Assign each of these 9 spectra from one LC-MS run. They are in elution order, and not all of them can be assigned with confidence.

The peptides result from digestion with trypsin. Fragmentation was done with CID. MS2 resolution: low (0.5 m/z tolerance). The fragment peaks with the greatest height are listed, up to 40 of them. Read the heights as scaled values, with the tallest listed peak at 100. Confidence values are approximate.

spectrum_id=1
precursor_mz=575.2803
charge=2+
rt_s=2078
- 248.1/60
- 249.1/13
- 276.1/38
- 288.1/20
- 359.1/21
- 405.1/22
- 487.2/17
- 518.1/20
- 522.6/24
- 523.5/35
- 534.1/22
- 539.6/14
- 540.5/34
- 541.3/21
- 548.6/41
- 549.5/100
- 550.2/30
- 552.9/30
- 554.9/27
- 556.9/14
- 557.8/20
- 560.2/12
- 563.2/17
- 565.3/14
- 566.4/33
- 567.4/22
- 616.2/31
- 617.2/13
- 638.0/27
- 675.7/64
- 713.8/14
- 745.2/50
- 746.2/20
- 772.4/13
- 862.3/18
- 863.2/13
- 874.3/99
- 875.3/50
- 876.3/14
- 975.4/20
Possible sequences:
1) (cam)-AFEEEQALR, 50%
Peak assignments: {"248.1": "a2", "276.1": "b2", "288.1": "y2", "359.1": "y3", "405.1": "b3", "487.2": "y4", "534.1": "b4", "566.4": "precursor-H2O++", "616.2": "y5", "617.2": "y5 isotope", "745.2": "y6", "746.2": "y6 isotope", "862.3": "b7", "874.3": "y7", "875.3": "y7 isotope", "975.4": "b8"}

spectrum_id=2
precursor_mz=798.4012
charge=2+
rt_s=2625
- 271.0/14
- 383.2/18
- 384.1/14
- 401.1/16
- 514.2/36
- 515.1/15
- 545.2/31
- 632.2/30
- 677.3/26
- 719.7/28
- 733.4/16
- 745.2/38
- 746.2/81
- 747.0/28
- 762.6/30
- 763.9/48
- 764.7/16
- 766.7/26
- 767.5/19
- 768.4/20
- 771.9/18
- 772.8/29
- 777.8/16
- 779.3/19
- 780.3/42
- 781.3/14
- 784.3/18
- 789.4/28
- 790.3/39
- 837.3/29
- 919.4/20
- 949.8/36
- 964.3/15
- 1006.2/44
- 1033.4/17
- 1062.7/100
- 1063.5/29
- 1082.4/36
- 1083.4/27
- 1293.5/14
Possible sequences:
1) (cam)-ITEIYEGTSEIQR, 70%
Peak assignments: {"383.2": "b3-H2O", "401.1": "b3", "514.2": "b4", "515.1": "b4 isotope", "545.2": "y4", "632.2": "y5", "677.3": "b5", "733.4": "y6", "789.4": "precursor-H2O++", "790.3": "y7", "919.4": "y8", "964.3": "b8", "1033.4": "b9-H2O", "1082.4": "y9", "1083.4": "y9 isotope", "1293.5": "b11"}

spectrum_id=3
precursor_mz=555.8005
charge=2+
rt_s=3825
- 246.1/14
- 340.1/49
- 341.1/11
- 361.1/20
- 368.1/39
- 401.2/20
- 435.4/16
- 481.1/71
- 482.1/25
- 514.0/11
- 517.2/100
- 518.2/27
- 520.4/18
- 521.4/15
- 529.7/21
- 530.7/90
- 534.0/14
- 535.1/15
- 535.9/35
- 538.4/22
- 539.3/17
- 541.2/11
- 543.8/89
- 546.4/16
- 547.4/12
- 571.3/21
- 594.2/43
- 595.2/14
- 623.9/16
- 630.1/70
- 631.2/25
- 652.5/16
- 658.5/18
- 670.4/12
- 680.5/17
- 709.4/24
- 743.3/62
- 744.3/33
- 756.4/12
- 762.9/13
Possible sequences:
1) (cam)-FYLLGVDAR, 60%
Peak assignments: {"246.1": "y2", "340.1": "a2", "361.1": "y3", "368.1": "b2", "481.1": "b3", "482.1": "b3 isotope", "517.2": "y5", "518.2": "y5 isotope", "594.2": "b4", "595.2": "b4 isotope", "630.1": "y6", "631.2": "y6 isotope", "743.3": "y7", "744.3": "y7 isotope"}

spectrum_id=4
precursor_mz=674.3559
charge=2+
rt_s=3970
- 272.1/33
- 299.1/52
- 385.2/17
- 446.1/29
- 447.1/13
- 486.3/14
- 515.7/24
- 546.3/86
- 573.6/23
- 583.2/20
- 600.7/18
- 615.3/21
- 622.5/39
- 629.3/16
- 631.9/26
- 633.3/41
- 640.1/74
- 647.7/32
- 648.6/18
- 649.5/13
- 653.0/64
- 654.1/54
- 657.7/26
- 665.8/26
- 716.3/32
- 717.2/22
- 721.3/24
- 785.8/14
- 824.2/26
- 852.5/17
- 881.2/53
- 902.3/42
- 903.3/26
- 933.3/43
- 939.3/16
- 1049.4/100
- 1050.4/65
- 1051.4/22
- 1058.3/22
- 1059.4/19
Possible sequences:
1) (cam)-LQFWTETLPR, 50%
Peak assignments: {"272.1": "y2", "299.1": "b2", "385.2": "y3", "446.1": "b3", "486.3": "y4", "615.3": "y5", "716.3": "y6", "902.3": "y7", "903.3": "y7 isotope", "1049.4": "y8", "1050.4": "y8 isotope"}

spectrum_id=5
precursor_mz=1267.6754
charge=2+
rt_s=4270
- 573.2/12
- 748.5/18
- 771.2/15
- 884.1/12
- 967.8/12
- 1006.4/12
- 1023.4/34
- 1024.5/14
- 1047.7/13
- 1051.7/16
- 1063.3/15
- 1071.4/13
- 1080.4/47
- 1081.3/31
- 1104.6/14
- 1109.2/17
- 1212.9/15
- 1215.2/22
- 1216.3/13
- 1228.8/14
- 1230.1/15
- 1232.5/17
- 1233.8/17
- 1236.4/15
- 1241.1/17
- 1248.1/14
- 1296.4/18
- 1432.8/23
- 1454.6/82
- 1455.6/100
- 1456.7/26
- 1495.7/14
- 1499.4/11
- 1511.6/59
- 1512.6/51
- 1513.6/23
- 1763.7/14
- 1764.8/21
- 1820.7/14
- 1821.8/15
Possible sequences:
1) (cam)-GIEGAQASPLVPGAGEIINTDNIIK, 25%
Peak assignments: {"771.2": "b8", "1063.3": "b11-NH3", "1080.4": "b11", "1081.3": "b11 isotope", "1454.6": "y14", "1763.7": "y17"}

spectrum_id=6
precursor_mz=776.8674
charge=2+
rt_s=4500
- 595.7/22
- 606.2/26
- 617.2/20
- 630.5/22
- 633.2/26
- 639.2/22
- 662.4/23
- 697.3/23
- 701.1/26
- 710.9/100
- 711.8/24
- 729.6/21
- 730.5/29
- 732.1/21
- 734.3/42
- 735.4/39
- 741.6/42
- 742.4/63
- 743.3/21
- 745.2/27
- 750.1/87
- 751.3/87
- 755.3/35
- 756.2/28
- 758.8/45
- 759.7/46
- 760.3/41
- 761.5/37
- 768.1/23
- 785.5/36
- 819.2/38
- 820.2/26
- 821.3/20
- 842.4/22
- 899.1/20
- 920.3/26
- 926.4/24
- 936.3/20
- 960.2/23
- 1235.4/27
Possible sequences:
1) LFATEATSDWLNAN, 75%
Peak assignments: {"617.2": "y5", "633.2": "b6", "732.1": "y6", "734.3": "b7", "819.2": "y7", "820.2": "y7 isotope", "920.3": "y8", "936.3": "b9", "1235.4": "b11"}

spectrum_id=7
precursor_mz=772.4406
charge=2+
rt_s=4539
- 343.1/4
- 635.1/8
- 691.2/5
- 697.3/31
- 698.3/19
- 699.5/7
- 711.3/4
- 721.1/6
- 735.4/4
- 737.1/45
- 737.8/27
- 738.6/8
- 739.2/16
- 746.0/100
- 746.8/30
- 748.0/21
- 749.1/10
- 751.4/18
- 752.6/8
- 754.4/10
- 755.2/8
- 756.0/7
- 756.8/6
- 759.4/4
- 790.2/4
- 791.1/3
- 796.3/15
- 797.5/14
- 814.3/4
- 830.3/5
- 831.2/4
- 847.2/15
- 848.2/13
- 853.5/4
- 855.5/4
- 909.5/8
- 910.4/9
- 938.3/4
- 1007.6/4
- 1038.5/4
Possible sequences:
1) (cam)-GIDYEIVPINLIK, 40%
Peak assignments: {"343.1": "b3", "635.1": "b5", "697.3": "y6", "796.3": "y7", "830.3": "b7-NH3", "831.2": "b7-NH3 isotope", "847.2": "b7", "909.5": "y8", "1038.5": "y9"}

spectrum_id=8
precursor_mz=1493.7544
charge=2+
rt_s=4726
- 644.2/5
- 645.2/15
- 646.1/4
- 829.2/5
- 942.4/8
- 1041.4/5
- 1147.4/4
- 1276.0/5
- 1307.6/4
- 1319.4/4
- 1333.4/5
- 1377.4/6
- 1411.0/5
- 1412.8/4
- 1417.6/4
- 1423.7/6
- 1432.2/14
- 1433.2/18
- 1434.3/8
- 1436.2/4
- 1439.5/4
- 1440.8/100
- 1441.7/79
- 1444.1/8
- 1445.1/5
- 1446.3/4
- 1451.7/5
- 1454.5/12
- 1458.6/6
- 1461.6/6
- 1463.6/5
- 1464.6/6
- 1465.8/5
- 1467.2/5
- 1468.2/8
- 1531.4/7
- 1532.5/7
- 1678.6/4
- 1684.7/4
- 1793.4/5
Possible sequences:
1) KENIPLQFSEDC(cam)LYLNIYTPADLTK picked at isotope +1, 55%
Peak assignments: {"644.2": "y6", "942.4": "a8", "1307.6": "y22++", "1461.6": "b12", "1684.7": "y14"}

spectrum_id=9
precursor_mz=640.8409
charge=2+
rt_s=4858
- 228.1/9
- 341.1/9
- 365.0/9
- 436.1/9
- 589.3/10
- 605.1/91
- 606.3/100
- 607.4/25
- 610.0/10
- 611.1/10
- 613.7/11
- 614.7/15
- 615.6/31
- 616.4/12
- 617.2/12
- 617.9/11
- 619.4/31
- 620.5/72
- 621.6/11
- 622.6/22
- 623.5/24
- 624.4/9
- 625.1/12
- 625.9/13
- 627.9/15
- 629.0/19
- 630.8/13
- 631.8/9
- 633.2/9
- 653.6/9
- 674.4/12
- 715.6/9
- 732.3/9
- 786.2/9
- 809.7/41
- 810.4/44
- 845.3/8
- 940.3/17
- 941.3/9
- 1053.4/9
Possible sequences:
1) (cam)-LGLMEMIAFAK, 30%
Peak assignments: {"228.1": "b2", "341.1": "b3", "365.0": "y3", "436.1": "y4", "732.3": "b6", "809.7": "y7", "845.3": "b7", "940.3": "y8", "941.3": "y8 isotope", "1053.4": "y9"}